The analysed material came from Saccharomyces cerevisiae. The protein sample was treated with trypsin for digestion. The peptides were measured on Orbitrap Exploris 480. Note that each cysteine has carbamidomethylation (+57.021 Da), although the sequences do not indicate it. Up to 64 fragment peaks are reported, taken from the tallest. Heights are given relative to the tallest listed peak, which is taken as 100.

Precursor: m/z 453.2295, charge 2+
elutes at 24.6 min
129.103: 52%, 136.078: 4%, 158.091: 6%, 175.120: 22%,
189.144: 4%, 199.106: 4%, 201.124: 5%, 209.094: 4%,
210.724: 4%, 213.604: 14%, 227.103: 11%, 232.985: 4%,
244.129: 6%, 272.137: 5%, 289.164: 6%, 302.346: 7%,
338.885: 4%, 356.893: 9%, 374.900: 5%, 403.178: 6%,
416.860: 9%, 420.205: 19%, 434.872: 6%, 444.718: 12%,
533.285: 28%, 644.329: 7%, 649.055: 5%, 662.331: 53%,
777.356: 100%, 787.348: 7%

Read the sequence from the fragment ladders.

Precursor m/z 453.2295 at 2+ works out to 904.444 Da neutral mass.

Take water plus a proton (19.018) as the start and read the y series from the C-terminus:
y1 175.120: +156.102 = R
y2 289.164: +114.044 = N
y3 420.205: +131.041 = M
y4 533.285: +113.080 = L/I
y5 662.331: +129.046 = E
y6 777.356: +115.025 = D
MH+ exceeds the last y ion by 128.10, corresponding to K

matched_peptide = KDEIMNR; calculated_mass = 904.444 Da. The masses do not tell L from I, so that choice is not read from the ladders.

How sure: near certain
Peak identities: 175.120 y1, 289.164 y2, 420.205 y3, 533.285 y4, 662.331 y5, 777.356 y6, 244.129 b2, 158.091 y1-NH3, 272.137 y2-NH3, 403.178 y3-NH3, 644.329 y5-H2O, 227.103 b2-NH3, 444.718 prec-NH3++